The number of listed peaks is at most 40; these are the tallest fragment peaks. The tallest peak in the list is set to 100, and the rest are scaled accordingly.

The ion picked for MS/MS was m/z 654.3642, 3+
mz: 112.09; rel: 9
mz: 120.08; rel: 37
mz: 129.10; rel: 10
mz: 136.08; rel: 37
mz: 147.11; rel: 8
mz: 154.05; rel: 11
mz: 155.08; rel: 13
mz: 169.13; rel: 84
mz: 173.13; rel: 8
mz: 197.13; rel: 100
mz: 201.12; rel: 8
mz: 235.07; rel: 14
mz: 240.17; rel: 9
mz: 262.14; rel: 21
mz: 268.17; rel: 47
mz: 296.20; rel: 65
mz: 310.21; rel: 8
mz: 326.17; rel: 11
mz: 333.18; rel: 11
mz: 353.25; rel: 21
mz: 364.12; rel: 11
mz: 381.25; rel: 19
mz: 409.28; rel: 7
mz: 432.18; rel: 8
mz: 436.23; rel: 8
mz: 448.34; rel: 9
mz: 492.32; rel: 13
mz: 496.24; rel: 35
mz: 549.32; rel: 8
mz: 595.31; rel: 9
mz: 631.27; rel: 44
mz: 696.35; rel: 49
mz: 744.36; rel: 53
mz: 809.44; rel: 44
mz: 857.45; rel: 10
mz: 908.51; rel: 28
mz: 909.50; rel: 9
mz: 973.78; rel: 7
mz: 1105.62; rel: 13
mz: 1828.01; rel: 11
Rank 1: SM[Oxidation]EPGLIIPVVITVYADK (confident, 99%)
Modifications: oxidation on M2 | Chemical formula: C90H149N19O27S | Calculated mass: 1960.0591 Da | Precursor error: +5.9 ppm | Share of listed intensity explained: 80% | Backbone bonds with an ion: 13 of 17 | Protein: Large ribosomal subunit protein uL11 (rplK, S5ZS92) | Protein positions: 37-54
Assignments:
y1-H2O 129.10
Imm-Y 136.08
y1 147.11
internal-PG 155.08
internal-PV-CO 169.13
internal-TV-CO 173.13
internal-PV 197.13
internal-TV 201.12
b2 235.07
y2 262.14
internal-PGL 268.17
internal-PVV 296.20
internal-IPV 310.21
y3 333.18
b3 364.12
internal-PGLI 381.25
internal-IPVV 409.28
y4 496.24
y5 595.31
b6 631.27
y6 696.35
b7 744.36
y7 809.44
b8 857.45
y8 908.51

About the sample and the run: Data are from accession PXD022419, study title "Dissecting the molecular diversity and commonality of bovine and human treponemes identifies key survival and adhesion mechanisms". Conditions of this sample: organism: Treponema pedis; material: cell pellet. Digestion protease: trypsin. Acquisition was done on Q Exactive.